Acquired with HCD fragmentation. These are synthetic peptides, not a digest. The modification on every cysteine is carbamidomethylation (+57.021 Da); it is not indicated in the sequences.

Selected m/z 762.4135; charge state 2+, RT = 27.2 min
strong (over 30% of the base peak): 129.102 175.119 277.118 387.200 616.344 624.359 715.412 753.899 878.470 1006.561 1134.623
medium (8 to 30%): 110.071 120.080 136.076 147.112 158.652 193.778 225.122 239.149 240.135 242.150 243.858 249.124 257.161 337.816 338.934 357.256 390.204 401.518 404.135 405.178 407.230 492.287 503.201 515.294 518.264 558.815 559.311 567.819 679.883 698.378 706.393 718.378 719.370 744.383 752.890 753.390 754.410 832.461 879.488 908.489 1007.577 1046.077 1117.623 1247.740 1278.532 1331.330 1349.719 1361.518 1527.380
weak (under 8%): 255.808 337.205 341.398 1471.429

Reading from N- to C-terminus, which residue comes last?
The residue is arginine (R).

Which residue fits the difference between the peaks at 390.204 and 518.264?
The two peaks differ by 128.060; this matches glutamine (Q), residue mass 128.059.

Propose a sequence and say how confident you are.
FEIQKYVTKPDR
Conf.: 99%

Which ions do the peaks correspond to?
878.470 = y7; 277.118 = b2; 715.412 = y6; 1006.561 = y8; 175.119 = y1; 624.359 = y10 2+; 616.344 = y5; 1134.623 = y9; 387.200 = y3; 753.899 = p-NH3 2+; 242.150 = internal-IQ; 249.124 = a2; 390.204 = b3; 559.311 = y9-NH3 2+; 515.294 = y4; 518.264 = b4; 120.080 = imm. F; 257.161 = internal-QK; 908.489 = b7; 679.883 = y11-H2O 2+; 1349.719 = b11; 567.819 = y9 2+; 698.378 = y6-NH3; 136.076 = imm. Y; 558.815 = y9-H2O 2+

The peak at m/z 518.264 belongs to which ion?
m/z 518.264 represents b4, namely the first 4 residues (FEIQ), charge 1+.

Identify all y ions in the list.
y1, y3, y4, y5, y6, y7, y8, y9 and y10.

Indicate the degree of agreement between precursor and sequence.
The theoretical m/z is 762.4145, which gives an error of -1.3 ppm.

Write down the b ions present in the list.
b2, b3, b4, b7 and b11.